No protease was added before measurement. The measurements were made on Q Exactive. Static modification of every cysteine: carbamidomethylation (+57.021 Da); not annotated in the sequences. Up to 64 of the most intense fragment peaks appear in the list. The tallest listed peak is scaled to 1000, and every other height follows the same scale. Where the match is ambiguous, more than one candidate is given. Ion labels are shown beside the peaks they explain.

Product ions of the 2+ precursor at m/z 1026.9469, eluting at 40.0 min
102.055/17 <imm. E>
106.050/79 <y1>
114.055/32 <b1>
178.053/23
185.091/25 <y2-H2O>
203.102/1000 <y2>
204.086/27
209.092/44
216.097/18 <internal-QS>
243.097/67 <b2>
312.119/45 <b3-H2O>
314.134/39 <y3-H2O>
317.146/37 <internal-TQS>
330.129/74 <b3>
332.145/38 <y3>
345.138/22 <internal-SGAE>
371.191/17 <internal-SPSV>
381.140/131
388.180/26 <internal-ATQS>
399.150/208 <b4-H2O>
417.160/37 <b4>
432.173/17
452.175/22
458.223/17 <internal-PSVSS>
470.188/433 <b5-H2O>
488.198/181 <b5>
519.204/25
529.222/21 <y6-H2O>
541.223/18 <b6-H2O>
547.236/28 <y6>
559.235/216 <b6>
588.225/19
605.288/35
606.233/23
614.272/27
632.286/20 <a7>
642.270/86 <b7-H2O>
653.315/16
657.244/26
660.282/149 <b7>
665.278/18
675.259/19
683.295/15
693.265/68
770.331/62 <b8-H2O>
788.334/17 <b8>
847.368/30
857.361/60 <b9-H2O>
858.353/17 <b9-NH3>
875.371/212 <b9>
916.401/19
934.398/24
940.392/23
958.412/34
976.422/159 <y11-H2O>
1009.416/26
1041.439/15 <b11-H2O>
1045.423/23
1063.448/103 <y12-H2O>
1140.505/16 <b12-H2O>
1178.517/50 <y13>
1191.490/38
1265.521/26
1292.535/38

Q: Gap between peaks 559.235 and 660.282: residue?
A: With a residue mass of 101.048, threonine (T) matches the gap of 101.047.

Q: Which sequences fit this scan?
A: [Acetyl]-AESSAATQSPSVSSSSSGAEPS [99%]

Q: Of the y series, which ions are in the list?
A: y1, y2, y3, y6 and y13.

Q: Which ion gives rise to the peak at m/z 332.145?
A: m/z 332.145 is assigned as y3, that is, the last 3 residues (EPS), charge 1+.

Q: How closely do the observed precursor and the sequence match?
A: The calculated value is m/z 1026.9456, and the resulting error is +1.2 ppm.

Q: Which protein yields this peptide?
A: Reticulon-3 (Rtn3, Q9ES97), residues 2 to 23.